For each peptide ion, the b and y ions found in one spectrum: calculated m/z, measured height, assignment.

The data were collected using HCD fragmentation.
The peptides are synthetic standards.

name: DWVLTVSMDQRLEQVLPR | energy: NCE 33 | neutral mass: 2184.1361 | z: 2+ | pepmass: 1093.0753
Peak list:
175.119|6 [y1]; 272.172|14 [y2]; 302.114|27 [b2]; 385.256|5 [y3]; 401.182|22 [b3]; 484.324|2 [y4]; 514.266|5 [b4]; 569.838|100 [y9++]; 612.383|16 [y5]; 615.314|5 [b5]
627.352|5 [y10++]; 692.872|1 [y11++]; 736.388|4 [y12++]; 741.425|2 [y6]; 785.922|1 [y13++]; 801.414|1 [b7]; 836.446|5 [y14++]; 854.509|6 [y7]; 892.988|5 [y15++]; 942.522|4 [y16++]
1035.562|100 [y17++]; 1138.669|11 [y9]; 1331.641|1 [b11]; 1573.768|5 [b13]
END

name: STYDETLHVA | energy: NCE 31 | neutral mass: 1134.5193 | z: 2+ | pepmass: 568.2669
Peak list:
189.087|81 [b2]; 189.123|12 [y2]; 326.182|79 [y3]; 352.150|3 [b3]; 439.266|15 [y4]; 467.177|4 [b4]; 474.227|11 [y8++]; 540.314|27 [y5]; 669.357|42 [y6]; 784.384|100 [y7]
947.447|94 [y8]; 1048.495|2 [y9]
END

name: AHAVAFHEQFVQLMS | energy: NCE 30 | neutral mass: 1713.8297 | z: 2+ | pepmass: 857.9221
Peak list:
209.103|100 [b2]; 237.090|14 [y2]; 280.140|52 [b3]; 350.174|2 [y3]; 367.690|4 [b7++]; 379.209|15 [b4]; 432.212|11 [b8++]; 450.246|17 [b5]; 478.233|3 [y4]; 496.241|70 [b9++]
569.775|70 [b10++]; 597.314|19 [b6]; 619.309|20 [b11++]; 683.339|14 [b12++]; 734.373|12 [b7]; 863.416|13 [b8]
END